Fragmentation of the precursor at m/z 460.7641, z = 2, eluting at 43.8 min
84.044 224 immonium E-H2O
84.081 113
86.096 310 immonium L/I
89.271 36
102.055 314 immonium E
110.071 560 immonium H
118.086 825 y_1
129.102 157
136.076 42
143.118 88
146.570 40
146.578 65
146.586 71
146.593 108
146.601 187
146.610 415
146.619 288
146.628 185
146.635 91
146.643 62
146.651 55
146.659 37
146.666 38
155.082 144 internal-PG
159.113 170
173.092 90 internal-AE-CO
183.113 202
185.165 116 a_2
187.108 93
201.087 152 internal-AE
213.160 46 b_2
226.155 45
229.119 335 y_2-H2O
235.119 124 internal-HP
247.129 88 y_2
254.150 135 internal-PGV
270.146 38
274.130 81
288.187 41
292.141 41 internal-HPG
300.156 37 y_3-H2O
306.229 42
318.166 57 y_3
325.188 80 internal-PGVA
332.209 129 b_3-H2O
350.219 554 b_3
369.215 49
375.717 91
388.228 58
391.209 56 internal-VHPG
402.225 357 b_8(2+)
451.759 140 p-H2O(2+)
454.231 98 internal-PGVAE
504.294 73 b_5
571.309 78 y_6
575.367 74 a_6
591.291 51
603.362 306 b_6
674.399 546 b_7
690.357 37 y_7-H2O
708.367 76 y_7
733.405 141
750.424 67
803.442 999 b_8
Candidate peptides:
1. LVHPGVAEV (confident, 99%)
Modifications: none
Molecular formula: C42H69N11O12
Monoisotopic mass: 919.5127 Da
Precursor mass error: +1.0 ppm
Bonds covered: 6 of 8
Protein match: Polymerase delta-interacting protein 3 (POLDIP3, Q9BY77)
Protein positions: 311-319
Species: Homo sapiens
Precursor neutral mass: 919.514 Da
Order not fixed by the main ion series: L1-V2, P4-G5

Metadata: Species sampled: Homo sapiens. Experimental condition: run type: fraction series; strain: SK-N-MC expressing HLA-A*02:01; material: cells; health: Ewing sarcoma; treatment: interferon gamma; dose: 100 IU/mL; time: 24 h; extract: HLA class I peptides (bb7.2 immunoprecipitation); fraction: 4. Note that the peptides were measured with no protease digestion. Instrument and fragmentation method: Orbitrap Fusion, HCD.